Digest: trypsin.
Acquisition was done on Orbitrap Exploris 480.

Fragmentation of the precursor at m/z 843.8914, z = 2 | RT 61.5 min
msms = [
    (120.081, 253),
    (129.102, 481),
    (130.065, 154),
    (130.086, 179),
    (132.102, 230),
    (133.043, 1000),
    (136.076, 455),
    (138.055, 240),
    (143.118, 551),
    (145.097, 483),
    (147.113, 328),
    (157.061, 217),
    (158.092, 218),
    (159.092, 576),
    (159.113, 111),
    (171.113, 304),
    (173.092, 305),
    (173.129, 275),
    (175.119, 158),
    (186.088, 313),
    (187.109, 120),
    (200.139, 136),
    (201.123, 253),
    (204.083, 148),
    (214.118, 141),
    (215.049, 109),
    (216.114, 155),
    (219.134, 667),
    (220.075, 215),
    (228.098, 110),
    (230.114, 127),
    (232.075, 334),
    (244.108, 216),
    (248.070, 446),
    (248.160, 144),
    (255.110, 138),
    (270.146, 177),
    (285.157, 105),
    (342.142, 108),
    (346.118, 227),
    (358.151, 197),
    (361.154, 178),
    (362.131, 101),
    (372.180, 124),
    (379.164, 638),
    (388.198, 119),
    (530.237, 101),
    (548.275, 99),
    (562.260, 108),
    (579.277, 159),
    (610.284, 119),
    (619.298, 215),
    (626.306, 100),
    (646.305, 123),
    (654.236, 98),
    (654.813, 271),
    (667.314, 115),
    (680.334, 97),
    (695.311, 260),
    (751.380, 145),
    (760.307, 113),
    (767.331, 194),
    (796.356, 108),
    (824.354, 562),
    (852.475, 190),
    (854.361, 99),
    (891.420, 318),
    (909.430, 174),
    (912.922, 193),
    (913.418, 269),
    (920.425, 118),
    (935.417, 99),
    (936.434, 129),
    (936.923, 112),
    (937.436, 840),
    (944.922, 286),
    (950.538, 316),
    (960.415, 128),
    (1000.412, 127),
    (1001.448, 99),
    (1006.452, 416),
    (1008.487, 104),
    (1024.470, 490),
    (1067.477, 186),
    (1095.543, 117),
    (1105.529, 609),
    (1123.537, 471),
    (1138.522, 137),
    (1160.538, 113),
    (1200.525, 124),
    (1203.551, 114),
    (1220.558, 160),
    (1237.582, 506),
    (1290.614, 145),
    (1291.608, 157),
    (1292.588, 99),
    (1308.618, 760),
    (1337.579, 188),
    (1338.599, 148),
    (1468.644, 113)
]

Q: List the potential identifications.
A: GLSDNAHELSVNAC(cam)SL (near certain)

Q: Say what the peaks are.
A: y1 at 132.102 | y2 at 219.134 | y3 at 379.164 | b2 at 171.113 | b7 at 695.311 | b8 at 824.354 | b9 at 937.436 | b10 at 1024.470 | b11 at 1123.537 | b12 at 1237.582 | b12²⁺ at 619.298 | b13 at 1308.618 | b13²⁺ at 654.813 | b14 at 1468.644 | y2-H2O at 201.123 | y3-H2O at 361.154 | b10-H2O at 1006.452 | b11-H2O at 1105.529 | b12-NH3 at 1220.558 | b12-H2O²⁺ at 610.284 | b13-H2O at 1290.614 | b13-NH3²⁺ at 646.305 | a2 at 143.118 | a7 at 667.314 | a8 at 796.356 | a11 at 1095.543 | int(VNA) at 285.157 | int(NAC(cam)) at 346.118 | imm. C(cam) at 133.043 | b13-H2O M+1 at 1291.608

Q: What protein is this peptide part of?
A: Complement component c3b, tandem duplicate 1 (LOC127354096, A0A8C4GSL5), residues 1769 to 1784.

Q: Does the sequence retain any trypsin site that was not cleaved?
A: Zero.

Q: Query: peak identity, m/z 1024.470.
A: Peak at m/z 1024.470, assigned b10: the first 10 residues (GLSDNAHELS), charge 1+.

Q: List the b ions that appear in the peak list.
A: b2, b7, b8, b9, b10, b11, b12, b13 and b14.